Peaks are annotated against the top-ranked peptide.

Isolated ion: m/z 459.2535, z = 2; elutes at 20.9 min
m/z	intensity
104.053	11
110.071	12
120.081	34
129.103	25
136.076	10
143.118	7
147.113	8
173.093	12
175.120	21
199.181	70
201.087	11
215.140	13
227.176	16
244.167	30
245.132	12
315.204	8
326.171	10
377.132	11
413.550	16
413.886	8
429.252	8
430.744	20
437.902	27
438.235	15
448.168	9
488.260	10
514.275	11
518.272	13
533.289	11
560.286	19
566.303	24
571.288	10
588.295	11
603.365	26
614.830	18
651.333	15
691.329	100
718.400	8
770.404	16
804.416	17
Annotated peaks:
- 691.33: y6
- 199.18: a2
- 244.17: y2
- 129.10: y1-H2O
- 560.29: y5
- 804.42: y7
- 227.18: b2
- 104.05: immonium M
- 377.13: internal-MMN
- 448.17: internal-MMNA
- 315.20: y3
- 147.11: y1
- 429.25: y4
Sequence: LIMMNAPK
Posterior probability: 99%
Modified residues: none
Elemental formula: C40H72N10O10S2
Share of listed intensity explained: 45%
Bonds covered: 7 of 7
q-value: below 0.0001
Order not fixed by the main ion series: none

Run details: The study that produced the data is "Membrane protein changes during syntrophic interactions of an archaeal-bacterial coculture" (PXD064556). The study covers Nitratidesulfovibrio vulgaris str. Hildenborough and Methanococcus maripaludis S2. The sample: material: whole cells; medium: CCMA medium, anaerobic, 37 °C; time: stationary phase. Digestion was done with trypsin. Mass spectrometer: Orbitrap Exploris 480. Fragmentation method: HCD.